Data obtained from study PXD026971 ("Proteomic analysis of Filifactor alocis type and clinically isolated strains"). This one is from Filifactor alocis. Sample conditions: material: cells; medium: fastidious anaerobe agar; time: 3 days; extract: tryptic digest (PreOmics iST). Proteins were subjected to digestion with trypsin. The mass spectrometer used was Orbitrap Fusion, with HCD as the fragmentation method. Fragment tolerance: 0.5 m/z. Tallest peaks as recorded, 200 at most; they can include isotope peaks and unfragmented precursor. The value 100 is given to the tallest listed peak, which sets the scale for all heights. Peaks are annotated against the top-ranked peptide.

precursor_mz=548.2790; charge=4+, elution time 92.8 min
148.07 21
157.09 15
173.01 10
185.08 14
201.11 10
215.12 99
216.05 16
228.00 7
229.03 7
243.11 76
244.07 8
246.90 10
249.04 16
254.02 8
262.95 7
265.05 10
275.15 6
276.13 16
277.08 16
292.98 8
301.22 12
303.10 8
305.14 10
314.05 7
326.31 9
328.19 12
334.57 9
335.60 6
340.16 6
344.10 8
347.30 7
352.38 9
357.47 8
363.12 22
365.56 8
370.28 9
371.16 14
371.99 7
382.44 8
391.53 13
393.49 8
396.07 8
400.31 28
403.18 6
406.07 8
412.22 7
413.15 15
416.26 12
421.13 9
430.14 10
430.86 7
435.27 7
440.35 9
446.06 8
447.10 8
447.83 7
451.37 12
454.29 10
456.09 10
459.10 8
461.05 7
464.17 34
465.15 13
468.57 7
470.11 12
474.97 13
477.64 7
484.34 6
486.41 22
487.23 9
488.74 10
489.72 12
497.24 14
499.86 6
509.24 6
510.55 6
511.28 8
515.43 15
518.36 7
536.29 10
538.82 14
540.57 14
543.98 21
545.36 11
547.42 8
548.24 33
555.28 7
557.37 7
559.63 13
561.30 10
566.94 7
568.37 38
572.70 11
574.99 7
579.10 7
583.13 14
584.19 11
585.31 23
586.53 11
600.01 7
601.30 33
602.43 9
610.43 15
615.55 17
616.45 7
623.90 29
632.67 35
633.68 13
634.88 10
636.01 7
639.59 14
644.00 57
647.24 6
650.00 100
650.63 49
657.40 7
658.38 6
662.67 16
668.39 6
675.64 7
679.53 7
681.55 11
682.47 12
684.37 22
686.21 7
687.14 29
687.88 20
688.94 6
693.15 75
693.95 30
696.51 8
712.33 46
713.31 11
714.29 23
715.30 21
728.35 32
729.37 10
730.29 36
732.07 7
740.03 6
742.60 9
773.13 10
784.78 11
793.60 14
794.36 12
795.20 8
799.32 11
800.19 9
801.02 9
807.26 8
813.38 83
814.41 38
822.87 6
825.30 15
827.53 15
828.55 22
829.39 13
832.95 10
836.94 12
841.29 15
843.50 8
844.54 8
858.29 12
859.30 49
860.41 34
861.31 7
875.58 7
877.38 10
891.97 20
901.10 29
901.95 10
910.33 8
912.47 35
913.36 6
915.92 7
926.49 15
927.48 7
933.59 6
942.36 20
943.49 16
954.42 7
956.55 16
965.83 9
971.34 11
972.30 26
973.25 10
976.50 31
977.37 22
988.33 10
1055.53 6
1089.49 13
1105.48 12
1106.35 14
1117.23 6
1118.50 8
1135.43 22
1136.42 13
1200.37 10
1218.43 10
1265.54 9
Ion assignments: 148.07 is y1, 215.12 is a2, 243.11 is b2, 276.13 is y2, 344.10 is b3, 363.12 is y3, 464.17 is y4, 465.15 is y4 isotope, 568.37 is y9(2+), 601.30 is y5, 602.43 is y5 isotope, 632.67 is y10(2+), 650.00 is y16(3+), 682.47 is y11(2+), 693.15 is y17(3+), 712.33 is y6-H2O, 728.35 is b6, 729.37 is b6 isotope, 730.29 is y6, 841.29 is y7-H2O, 859.30 is y7, 860.41 is y7 isotope, 926.49 is b8, 927.48 is b8 isotope, 954.42 is y8-H2O, 1055.53 is b9, 1135.43 is y9, 1136.42 is y9 isotope
Candidate: LETIRDVVEYIEEHTSKE
Probability: 0.99
Modifications: none
Elemental formula: C95H152N24O35
Calculated mass: 2189.0852 Da
Matched intensity: 29%
Backbone bonds with an ion: 14 of 17
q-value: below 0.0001
Source protein: Acyl carrier protein (acpP, D6GR31)
Position in protein: 71-88
Species: Filifactor alocis
Neutral mass: 2189.087 Da